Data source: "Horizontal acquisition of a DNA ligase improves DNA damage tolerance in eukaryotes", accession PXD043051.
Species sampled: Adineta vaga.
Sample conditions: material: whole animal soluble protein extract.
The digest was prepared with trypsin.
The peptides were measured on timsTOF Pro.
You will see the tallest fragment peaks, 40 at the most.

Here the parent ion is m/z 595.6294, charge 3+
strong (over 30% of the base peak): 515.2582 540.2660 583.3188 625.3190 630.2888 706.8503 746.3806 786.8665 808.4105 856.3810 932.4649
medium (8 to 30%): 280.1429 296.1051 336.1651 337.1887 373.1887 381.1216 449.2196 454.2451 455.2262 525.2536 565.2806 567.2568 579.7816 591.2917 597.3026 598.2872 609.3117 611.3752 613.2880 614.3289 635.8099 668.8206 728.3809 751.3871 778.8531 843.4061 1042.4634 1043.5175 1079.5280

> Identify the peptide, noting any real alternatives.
{"VIC[Carbamidomethyl]YGIGDVGHVPQDR": "99%"}

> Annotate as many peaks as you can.
m/z 515.2582: y4
m/z 706.8503: y13++
m/z 786.8665: y14++
m/z 625.3190: y12++
m/z 808.4105: y7
m/z 540.2660: y10++
m/z 597.3026: y5-NH3
m/z 1079.5280: y10
m/z 751.3871: y6
m/z 614.3289: y5
m/z 454.2451: y8++
m/z 843.4061: y15++
m/z 373.1887: b3
m/z 635.8099: b12++
m/z 381.1216: int. C[Carbamidomethyl]YG

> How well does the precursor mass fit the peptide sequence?
Calculated m/z 595.6298 implies an error of -0.7 ppm.

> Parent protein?
Serine/threonine-protein phosphatase PGAM5, mitochondrial (EDS130_LOCUS21734, A0A814RI37, Adineta ricciae), residues 259 to 274 (other genes whose proteins hold it: 2).

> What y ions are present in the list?
y4, y5, y6, y7, y8, y10, y12, y13, y14 and y15.

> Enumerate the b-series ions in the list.
b3 and b12.